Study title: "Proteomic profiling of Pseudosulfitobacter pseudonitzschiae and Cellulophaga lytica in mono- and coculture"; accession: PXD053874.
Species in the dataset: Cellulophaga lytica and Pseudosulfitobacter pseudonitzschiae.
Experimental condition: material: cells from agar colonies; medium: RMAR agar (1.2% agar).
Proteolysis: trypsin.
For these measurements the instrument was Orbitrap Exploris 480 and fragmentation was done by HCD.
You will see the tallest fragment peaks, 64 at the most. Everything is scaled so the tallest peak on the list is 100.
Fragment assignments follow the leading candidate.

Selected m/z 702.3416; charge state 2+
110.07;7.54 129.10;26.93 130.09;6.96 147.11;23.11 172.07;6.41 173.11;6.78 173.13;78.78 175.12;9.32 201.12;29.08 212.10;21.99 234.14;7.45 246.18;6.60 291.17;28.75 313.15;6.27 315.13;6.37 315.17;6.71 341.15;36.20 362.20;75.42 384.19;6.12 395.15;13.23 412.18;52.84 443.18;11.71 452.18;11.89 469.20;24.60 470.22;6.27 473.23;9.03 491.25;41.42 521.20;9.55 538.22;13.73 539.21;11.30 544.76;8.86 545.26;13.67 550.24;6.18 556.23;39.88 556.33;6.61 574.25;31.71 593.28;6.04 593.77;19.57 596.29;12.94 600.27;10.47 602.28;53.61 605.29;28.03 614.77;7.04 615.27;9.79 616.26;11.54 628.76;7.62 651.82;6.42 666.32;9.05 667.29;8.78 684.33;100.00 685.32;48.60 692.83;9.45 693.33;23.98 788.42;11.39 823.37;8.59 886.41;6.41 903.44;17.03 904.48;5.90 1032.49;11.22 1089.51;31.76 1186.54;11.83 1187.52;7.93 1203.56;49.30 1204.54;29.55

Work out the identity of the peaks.
y1 147.11, y2 246.18, y7 788.42, y8 903.44, y9 1032.49, y10 1089.51, y10++ 545.26, y11 1203.56, y11++ 602.28, y12++ 651.82, b2 201.12, b3 315.17, b6 616.26, y1-H2O 129.10, y1-NH3 130.09, y11-NH3 1186.54, y11-H2O++ 593.28, y11-NH3++ 593.77, a2 173.13, parent-H2O++ 693.33

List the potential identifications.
{"TVNGEDNEGNKVK": "99%"}